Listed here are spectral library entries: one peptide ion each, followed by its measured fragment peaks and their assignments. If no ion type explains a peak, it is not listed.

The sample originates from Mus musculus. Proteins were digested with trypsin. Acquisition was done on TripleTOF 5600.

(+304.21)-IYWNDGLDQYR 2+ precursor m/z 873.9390
136.075 9 immonium Y
158.096 12 y1-NH3+
175.119 37 y1+
418.292 56 b1+
466.241 52 y3+
553.369 11 a2+
581.365 26 b2+
751.379 100 y6+
980.451 10 y8+
1166.509 14 y9+
1281.659 12 b8+
1329.593 54 y10+
Conf.: firm

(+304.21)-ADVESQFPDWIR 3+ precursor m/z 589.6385
102.056 14 immonium E
158.092 16 y1-NH3+
159.093 13 immonium W
175.120 67 y1+
271.176 15 y2-NH3+
288.201 29 y2+
305.212 29 tag ion
376.249 32 b1+
474.284 60 y3+
491.273 100 b2+
562.349 12 a3+
686.353 39 y5+
719.394 12 b4+
788.404 15 b5-H2O+
806.422 33 b5+
833.430 23 y6+
916.462 10 b6-H2O+
934.467 10 b6+
Conf.: firm

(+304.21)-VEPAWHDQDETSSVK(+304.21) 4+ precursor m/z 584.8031
102.053 6 immonium E
110.070 23 immonium H
159.089 19 immonium W
244.091 5 int(DQ)
253.093 17 int(HD)
305.211 21 tag ion
355.177 5 int(PAW)
376.287 9 a1+
404.277 54 b1+
451.314 100 y1+
496.176 17 int(HDQD)
505.329 6 a2+
533.319 71 b2+
550.382 16 y2+
607.263 11 int(PAWHD)
630.372 5 b3+
637.417 9 y3+
673.420 9 a4+
701.411 24 b4+
887.492 19 b5+
1024.540 4 b6+
1139.580 5 b7+
1267.652 6 b8+
1382.658 18 b9+
1511.699 12 b10+
Conf.: firm